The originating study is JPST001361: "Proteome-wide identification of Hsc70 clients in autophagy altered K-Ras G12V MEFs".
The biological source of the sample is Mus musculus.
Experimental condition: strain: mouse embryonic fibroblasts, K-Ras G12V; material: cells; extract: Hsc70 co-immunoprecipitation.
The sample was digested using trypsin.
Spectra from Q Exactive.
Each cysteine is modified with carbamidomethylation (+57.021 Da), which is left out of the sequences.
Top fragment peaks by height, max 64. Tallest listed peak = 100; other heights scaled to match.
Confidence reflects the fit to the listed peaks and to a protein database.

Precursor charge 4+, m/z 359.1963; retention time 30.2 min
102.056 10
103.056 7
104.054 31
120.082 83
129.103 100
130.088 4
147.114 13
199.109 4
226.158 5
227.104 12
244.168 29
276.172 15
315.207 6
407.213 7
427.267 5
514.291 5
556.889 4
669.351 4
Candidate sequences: {"FKMPEMNIKAPK": "90%"}
Calculated monoisotopic mass: 1432.7571 Da
Mass error: -0.7 ppm
Bond coverage: 5 of 11
Protein: AHNAK nucleoprotein (Ahnak, E9Q616)
Species: Mus musculus
Order not shown by the fragments: F1-K2, P4-K9
Interpreted peaks:
102.056 10 imm. E
103.056 7 n/a
104.054 31 imm. M
120.082 83 imm. F
129.103 100 y1-H2O
130.088 4 y1-NH3
147.114 13 y1
199.109 4 int PE-CO
226.158 5 y2-H2O
227.104 12 int PE
244.168 29 y2
276.172 15 b2
315.207 6 y3
407.213 7 b3
427.267 5 int NIKA
514.291 5 y9++
556.889 4 n/a
669.351 4 n/a